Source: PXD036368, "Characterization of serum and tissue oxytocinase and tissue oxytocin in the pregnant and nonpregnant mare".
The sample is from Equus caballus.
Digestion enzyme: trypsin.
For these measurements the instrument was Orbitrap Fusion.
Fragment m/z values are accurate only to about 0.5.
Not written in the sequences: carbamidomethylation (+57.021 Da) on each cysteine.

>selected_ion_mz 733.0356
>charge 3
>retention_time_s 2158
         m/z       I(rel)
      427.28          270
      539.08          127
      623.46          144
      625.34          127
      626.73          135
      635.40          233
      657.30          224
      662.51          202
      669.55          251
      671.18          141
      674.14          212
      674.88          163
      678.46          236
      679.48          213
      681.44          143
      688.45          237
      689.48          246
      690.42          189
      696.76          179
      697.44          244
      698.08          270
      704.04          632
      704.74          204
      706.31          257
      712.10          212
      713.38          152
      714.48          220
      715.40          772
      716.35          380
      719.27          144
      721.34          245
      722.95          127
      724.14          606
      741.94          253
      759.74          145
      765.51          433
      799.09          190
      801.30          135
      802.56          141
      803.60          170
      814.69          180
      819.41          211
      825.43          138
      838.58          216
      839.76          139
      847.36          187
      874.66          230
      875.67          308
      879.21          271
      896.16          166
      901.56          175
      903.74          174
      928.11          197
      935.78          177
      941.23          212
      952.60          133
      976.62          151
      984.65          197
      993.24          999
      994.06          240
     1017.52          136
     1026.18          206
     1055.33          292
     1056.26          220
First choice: VLDLEM(+15.99)KGDVENCFTAIVK - 99%
Mods: oxidation on M6
Monoisotopic mass: 2196.0806 Da
Mass error: +2.0 ppm
Matched intensity: 22%
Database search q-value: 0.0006
Observed mass: 2196.085 Da
Peak labels:
b(11)++	623.46
y(6)+	678.46
y(14)++	814.69
y(7)+	838.58
y(7)+ isotope	839.76
b(15)-H2O++	875.67
y(15)++	879.21
y(16)++	935.78
y(8)+	952.60
b(17)++	976.62
y(17)++	993.24
b(9)+	1017.52
b(18)++	1026.18